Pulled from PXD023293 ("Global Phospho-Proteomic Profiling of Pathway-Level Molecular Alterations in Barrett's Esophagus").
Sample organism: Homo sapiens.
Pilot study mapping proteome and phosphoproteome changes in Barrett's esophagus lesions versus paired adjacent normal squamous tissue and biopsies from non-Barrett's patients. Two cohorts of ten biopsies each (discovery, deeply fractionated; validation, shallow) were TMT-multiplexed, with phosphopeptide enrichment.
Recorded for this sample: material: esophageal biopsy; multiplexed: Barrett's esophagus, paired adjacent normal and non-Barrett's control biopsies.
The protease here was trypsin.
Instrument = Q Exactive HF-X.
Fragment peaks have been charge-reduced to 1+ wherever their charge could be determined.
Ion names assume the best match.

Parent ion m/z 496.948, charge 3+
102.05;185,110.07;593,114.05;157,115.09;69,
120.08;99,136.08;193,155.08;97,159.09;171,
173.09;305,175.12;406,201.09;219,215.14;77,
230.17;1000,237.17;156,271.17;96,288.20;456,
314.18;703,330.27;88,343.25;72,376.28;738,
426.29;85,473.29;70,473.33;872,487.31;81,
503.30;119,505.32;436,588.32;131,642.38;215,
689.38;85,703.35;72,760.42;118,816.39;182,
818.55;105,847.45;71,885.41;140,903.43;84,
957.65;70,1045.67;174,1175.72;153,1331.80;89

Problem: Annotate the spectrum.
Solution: 376.28 [y1]; 473.33 [y2]; 237.17 [y2++]; 114.05 [b1]; 816.39 [b5]; 903.43 [b6]; 885.41 [b6-H2O]; 201.09 [a2]; 588.32 [int(DDK(+229.16))]; 703.35 [int(DDK(+229.16)D)]; 230.17 [cleaved tag]

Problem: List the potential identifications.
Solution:
1. (+42.01)-ADDK(+229.16)DSLPK(+229.16) (prob. 99%)

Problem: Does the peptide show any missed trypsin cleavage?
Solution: The peptide has 1, after K4.

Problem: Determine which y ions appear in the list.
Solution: y1 and y2.

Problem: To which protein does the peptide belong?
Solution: SLC35A4 upstream open reading frame protein (SLC35A4, L0R6Q1), residues 2 to 10.

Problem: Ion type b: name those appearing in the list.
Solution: b1, b5 and b6.